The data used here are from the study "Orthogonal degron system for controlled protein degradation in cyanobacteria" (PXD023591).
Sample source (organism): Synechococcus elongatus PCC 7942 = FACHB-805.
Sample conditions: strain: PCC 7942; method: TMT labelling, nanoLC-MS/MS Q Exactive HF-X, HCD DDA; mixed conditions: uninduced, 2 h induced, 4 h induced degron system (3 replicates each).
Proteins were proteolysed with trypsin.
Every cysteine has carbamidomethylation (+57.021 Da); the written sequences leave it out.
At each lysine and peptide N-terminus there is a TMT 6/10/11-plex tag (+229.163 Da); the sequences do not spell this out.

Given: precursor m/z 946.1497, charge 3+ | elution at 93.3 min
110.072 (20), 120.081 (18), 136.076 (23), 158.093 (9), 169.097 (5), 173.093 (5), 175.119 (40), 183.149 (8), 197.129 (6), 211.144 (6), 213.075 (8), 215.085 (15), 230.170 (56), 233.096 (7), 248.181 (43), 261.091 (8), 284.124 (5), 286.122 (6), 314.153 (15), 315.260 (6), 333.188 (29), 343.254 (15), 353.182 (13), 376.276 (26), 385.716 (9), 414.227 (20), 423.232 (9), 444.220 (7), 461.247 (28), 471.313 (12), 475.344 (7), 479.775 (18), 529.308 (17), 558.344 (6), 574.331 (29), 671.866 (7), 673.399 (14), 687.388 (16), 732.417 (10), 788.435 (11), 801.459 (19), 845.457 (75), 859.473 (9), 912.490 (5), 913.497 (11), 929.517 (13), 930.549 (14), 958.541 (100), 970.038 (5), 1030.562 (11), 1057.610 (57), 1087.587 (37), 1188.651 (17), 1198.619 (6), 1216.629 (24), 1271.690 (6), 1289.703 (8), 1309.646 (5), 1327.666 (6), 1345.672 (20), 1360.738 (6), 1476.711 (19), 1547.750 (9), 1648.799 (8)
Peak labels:
* 175.119 = y1+ +R
* 333.188 = y3+ +GT
* 461.247 = y4+ +Q
* 574.331 = y5+ +I
* 673.399 = y6+ +V
* 801.459 = y7+ +Q
* 929.517 = y8+ +Q
* 1030.562 = y9+ +T
* 1087.587 = y10+ +G
* 1216.629 = y11+ +E
* 1345.672 = y12+ +E
* 1476.711 = y13+ +M
* 1547.750 = y14+ +A
* 1648.799 = y15+ +T
* 343.254 = b1+ +I
* 471.313 = b2+ +Q
* 558.344 = b3+ +S
* 687.388 = b4+ +E
* 788.435 = b5+ +T
* 845.457 = b6+ +G
* 958.541 = b7+ +L
* 1057.610 = b8+ +V
* 1188.651 = b9+ +M
* 1289.703 = b10+ +T
* 1360.738 = b11+ +A
* 158.093 = y1-NH3+
* 444.220 = y4-NH3+
* 912.490 = y8-NH3+
* 1198.619 = y11-H2O+
* 1327.666 = y12-H2O+
* 1271.690 = b10-H2O+
* 315.260 = a1+
* 930.549 = a7+
* 173.093 = TA internal
* 215.085 = MT-H2O internal
* 233.096 = MT internal
* 261.091 = ME internal
* 230.170 = whole tag
Candidates, best first:
- IQSETGLVMTAMEEGTQQVIQGTR	very strong, 99%
Modifications: only the fixed ones | Formula: C115[13C]4H203N32[15N]O42S2 | Monoisotopic mass: 2835.4309 Da | Matched intensity: 70% | Bond coverage: 22 of 23 | Source protein: Methyl-accepting chemotaxis sensory transducer (Synpcc7942_1015, Q31PH4) | Taxon: Synechococcus elongatus | Observed mass: 2835.427 Da